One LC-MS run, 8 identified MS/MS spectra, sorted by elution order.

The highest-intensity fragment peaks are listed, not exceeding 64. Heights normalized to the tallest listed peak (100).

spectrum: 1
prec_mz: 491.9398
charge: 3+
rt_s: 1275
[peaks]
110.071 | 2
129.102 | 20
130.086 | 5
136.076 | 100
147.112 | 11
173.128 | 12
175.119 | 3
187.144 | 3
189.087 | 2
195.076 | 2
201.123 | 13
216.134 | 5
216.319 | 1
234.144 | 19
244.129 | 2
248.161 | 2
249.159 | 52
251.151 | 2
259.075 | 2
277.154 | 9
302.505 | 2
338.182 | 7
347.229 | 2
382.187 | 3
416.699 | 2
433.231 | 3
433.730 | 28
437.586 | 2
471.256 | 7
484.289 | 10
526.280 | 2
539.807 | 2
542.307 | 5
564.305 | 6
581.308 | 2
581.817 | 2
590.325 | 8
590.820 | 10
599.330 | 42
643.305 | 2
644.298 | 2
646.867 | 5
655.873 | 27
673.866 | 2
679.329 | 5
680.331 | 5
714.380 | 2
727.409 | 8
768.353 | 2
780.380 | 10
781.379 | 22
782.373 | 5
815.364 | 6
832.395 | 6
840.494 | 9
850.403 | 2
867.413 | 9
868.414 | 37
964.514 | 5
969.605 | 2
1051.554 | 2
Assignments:
mz,ion
147.112,y1 +K
234.144,y2 +S
347.229,y3 +I
484.289,y4 +H
727.409,y6 +KD
840.494,y7 +L
542.307,y9++ +DK
599.330,y10++ +N
655.873,y11++ +L
437.586,y11+++
277.154,b2 +YL
129.102,y1-H2O
130.086,y1-NH3
216.134,y2-H2O
581.308,y5-H2O
590.325,y10-H2O++
590.820,y10-NH3++
646.867,y11-H2O++
249.159,a2
173.128,internal IS-CO
201.123,internal IS
244.129,internal DK
251.151,internal HI
338.182,internal HIS
471.256,internal LNDK
110.071,immonium H
136.076,immonium Y
Top hit: YLNDKLKDHISK [confident]
Modified residues: none
Cleavages seen: 9 of 11

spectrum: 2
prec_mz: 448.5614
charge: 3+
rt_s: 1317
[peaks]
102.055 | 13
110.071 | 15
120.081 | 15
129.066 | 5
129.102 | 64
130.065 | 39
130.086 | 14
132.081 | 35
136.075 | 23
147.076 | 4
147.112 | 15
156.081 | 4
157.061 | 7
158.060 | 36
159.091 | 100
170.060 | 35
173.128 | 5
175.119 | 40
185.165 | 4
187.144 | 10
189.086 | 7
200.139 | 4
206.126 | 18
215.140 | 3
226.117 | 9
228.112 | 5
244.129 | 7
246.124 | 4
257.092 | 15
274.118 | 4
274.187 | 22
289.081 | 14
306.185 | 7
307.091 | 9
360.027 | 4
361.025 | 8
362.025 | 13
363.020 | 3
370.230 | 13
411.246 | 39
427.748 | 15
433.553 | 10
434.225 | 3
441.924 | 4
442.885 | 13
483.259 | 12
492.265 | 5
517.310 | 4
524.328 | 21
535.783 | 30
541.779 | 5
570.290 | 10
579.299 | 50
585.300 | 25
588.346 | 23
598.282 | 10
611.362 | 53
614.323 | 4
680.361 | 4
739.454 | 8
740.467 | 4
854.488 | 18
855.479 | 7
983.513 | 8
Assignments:
mz,ion
175.119,y1 +R
274.187,y2 +V
411.246,y3 +H
206.126,y3++
524.328,y4 +L
611.362,y5 +S
306.185,y5++
739.454,y6 +K
370.230,y6++
854.488,y7 +D
427.748,y7++
983.513,y8 +E
492.265,y8++
535.783,y9++ +S
579.299,y10++ +S
274.118,b2 +WS
483.259,y8-H2O++
570.290,y10-H2O++
246.124,a2
442.885,precursor-NH3+++
244.129,internal DK
102.055,immonium E
110.071,immonium H
159.091,immonium W
Top hit: WSSEDKSLHVR [confident]
Modified residues: none
Cleavages seen: 10 of 10

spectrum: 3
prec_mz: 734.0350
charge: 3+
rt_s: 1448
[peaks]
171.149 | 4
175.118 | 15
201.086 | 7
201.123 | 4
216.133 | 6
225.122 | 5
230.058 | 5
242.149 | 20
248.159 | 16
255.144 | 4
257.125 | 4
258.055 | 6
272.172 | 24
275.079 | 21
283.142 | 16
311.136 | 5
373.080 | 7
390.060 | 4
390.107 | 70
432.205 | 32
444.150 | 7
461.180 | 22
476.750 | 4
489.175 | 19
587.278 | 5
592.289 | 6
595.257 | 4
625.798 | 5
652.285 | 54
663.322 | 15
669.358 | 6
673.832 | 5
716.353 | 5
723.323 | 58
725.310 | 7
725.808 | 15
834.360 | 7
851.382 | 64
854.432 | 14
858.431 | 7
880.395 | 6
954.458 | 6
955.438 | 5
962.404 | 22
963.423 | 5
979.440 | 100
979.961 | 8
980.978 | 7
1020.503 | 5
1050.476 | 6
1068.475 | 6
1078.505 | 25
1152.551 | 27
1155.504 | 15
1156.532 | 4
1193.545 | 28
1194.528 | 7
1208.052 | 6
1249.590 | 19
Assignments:
mz,ion
248.159,y2 +TK
592.289,y5 +SQE
663.322,y6 +A
954.458,y8 +YQ
1152.551,y10 +PT
1249.590,y11 +P
673.832,y12++ +P
858.431,y16++
979.961,y18++ +NE
242.149,b2 +IQ
854.432,b8
225.122,b2-NH3
Top hit: IQNEKPSGPPPTYQASQETK [fairly confident]
Modified residues: none
Cleavages seen: 9 of 19
Likely co-fragmented peptide: C(+57.02)NDVQQAGYC(+57.02)PR (2+, m/z 734.31): y1 175.118, y2 272.172, b2 275.079, b3 390.107, b4 489.175, y5 652.285, y6 723.323, y7 851.382, y8 979.440, y9 1078.505

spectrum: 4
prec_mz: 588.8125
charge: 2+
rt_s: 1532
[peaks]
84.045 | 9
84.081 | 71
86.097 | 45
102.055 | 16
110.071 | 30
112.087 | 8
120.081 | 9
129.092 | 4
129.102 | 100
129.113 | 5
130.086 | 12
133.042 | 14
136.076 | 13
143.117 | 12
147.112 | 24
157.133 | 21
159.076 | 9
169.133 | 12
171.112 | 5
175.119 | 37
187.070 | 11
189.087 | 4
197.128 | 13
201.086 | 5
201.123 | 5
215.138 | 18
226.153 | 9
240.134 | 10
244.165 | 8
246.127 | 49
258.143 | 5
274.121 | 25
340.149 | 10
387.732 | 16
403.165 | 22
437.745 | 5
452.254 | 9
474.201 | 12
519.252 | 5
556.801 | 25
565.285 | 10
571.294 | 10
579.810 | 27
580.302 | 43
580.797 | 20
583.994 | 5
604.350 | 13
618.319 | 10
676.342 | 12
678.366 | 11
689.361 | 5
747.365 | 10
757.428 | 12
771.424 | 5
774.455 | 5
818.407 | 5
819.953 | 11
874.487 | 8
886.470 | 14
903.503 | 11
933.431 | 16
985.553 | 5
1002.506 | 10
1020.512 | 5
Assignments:
mz,ion
175.119,y1 +R
604.350,y5
774.455,y7 +AV
387.732,y7++
903.503,y8 +E
452.254,y8++
274.121,b2 +C(+57.02)L
403.165,b3 +E
474.201,b4 +A
1002.506,b9
757.428,y7-NH3
886.470,y8-NH3
133.042,a1
246.127,a2
579.810,precursor-H2O++
580.302,precursor-NH3++
84.045,immonium E-H2O
86.097,immonium L/I
102.055,immonium E
112.087,immonium R-NH3
129.113,immonium R
Top hit: C(+57.02)LEAVVSSRR [confident]
Modified residues: carbamidomethylation on C1
Cleavages seen: 5 of 9

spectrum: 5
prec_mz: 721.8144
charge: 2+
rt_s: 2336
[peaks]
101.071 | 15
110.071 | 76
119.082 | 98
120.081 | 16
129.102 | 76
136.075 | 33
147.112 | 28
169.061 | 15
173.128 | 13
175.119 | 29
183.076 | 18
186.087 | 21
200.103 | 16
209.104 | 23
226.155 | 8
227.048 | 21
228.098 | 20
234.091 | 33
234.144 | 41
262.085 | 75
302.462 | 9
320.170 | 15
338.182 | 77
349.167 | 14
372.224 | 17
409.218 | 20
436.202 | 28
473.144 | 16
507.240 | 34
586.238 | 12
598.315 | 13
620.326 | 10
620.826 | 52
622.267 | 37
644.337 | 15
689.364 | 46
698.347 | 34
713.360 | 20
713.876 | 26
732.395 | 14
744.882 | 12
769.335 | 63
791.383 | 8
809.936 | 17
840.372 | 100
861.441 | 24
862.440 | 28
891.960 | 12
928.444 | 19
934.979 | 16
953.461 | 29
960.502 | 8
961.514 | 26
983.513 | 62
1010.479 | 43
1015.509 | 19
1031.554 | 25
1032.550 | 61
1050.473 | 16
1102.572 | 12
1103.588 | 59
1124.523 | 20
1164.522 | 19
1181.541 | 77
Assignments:
mz,ion
147.112,y1 +K
234.144,y2 +S
349.167,y3 +D
436.202,y4 +S
507.240,y5 +A
622.267,y6 +D
769.335,y7 +F
840.372,y8 +A
953.461,y9 +L
1010.479,y10 +G
1124.523,y11 +N
1181.541,y12 +G
262.085,b2 +TC(+57.02)
129.102,y1-H2O
1164.522,y12-NH3
473.144,b5-NH3
234.091,a2
120.081,immonium F
Top hit: TC(+57.02)GNGLAFDASDSK [confident]
Modified residues: carbamidomethylation on C2
Cleavages seen: 12 of 13
Likely co-fragmented peptide: SLHAAVETLTNQR (2+, m/z 720.38): y1 175.119, b3 338.182, b4 409.218, y6 732.395, y7 861.441

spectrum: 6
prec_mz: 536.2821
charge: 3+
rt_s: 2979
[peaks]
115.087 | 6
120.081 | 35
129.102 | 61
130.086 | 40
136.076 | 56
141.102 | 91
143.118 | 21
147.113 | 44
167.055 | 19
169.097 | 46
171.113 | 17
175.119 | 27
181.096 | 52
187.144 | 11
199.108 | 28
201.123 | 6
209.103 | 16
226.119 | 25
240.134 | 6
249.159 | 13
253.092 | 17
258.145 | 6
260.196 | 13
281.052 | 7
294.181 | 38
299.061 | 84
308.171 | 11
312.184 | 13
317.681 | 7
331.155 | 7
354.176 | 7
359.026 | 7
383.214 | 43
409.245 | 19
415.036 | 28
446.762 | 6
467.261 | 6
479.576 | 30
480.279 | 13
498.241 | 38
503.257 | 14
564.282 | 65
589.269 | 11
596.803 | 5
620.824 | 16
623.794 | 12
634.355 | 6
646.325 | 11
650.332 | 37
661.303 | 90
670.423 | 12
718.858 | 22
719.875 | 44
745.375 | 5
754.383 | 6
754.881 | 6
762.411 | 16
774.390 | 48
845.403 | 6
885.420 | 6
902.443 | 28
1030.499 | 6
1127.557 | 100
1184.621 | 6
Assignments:
mz,ion
175.119,y1 +R
383.214,y3 +AH
498.241,y4 +D
661.303,y5 +Y
331.155,y5++
774.390,y6 +L
902.443,y7 +Q
1030.499,y8 +Q
1127.557,y9 +P
564.282,y9++
620.824,y10++ +L
719.875,y12++ +PT
169.097,b2 +AP
480.279,b5 +PTL
885.420,y7-NH3
141.102,a2
171.113,internal PT-CO
181.096,internal PT-H2O
199.108,internal PT
209.103,internal AH
226.119,internal PQ
354.176,internal PQQ
409.245,internal PPTL
467.261,internal LPQQ
634.355,internal PPTLPQ
136.076,immonium Y
Top hit: APPTLPQQLYDAHR [confident]
Modified residues: none
Cleavages seen: 10 of 13

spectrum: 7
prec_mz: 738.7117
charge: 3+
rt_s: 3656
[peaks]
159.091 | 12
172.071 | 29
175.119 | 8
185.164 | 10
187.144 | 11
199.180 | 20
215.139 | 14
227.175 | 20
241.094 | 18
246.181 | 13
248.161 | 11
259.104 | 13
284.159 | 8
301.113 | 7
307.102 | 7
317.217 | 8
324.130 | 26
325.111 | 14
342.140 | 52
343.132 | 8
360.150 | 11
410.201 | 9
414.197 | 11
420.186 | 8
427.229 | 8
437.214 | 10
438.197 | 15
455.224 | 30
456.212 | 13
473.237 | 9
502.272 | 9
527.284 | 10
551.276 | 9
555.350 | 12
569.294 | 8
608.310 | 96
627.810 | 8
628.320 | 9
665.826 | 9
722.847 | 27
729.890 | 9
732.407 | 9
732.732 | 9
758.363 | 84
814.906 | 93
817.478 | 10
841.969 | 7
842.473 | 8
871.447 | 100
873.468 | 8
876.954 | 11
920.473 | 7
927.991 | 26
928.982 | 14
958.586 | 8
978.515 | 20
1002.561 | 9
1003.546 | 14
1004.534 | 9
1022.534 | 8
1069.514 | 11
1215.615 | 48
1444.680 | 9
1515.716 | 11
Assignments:
mz,ion
246.181,y2 +VK
317.217,y3 +A
817.478,y7
1003.546,y9 +AD
502.272,y9++
1215.615,y11 +PD
608.310,y11++
665.826,y12++ +D
1444.680,y13 +N
722.847,y13++
1515.716,y14 +A
758.363,y14++
814.906,y15++ +L
871.447,y16++ +I
927.991,y17++ +I
978.515,y18++ +T
172.071,b2 +NG
259.104,b3 +S
360.150,b4 +T
473.237,b5 +I
551.276,y10-NH3++
241.094,b3-H2O
342.140,b4-H2O
455.224,b5-H2O
456.212,b5-NH3
569.294,b6-NH3
187.144,internal TI-CO
199.180,internal II-CO
215.139,internal TI
227.175,internal II
301.113,internal AND
414.197,internal LAND
Top hit: NGSTIILANDPDADRLAC(+57.02)AVK [confident]
Modified residues: carbamidomethylation on C18
Cleavages seen: 13 of 20

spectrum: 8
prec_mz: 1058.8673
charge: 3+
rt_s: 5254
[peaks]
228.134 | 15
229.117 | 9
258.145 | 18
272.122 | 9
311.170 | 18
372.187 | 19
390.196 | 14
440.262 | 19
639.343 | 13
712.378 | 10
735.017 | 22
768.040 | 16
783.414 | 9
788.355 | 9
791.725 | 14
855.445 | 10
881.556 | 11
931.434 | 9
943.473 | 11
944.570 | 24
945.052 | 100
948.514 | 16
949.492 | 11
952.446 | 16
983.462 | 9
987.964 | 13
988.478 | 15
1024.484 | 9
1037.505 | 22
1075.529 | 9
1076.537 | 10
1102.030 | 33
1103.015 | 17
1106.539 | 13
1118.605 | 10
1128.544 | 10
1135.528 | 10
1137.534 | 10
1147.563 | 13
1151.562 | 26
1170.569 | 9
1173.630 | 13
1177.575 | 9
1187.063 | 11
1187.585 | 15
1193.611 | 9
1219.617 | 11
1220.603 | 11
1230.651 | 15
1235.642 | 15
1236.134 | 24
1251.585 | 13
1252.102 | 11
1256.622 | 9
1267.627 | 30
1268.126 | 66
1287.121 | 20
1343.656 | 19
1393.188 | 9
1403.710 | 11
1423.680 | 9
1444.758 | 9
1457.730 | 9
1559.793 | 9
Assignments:
mz,ion
390.196,y4
788.355,b8
952.446,b19++
987.964,b20++ +A
1037.505,b21++ +V
1102.030,b22++ +E
1151.562,b23++ +V
1187.063,b24++ +A
1251.585,b25++ +E
1287.121,b26++ +A
1343.656,b27++ +L
1393.188,b28++ +V
372.187,y4-H2O
855.445,y9-H2O
1220.603,y25-H2O++
272.122,internal AEA
Top hit: AQQQSSSASSDKDKAEAAIAVEVAEALVQATA [fairly confident]
Modified residues: none
Cleavages seen: 11 of 31

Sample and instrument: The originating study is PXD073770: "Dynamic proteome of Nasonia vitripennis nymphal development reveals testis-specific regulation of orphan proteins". Sample species: Nasonia vitripennis. The peptides come from proteins digested with trypsin. Instrument | Q Exactive HF.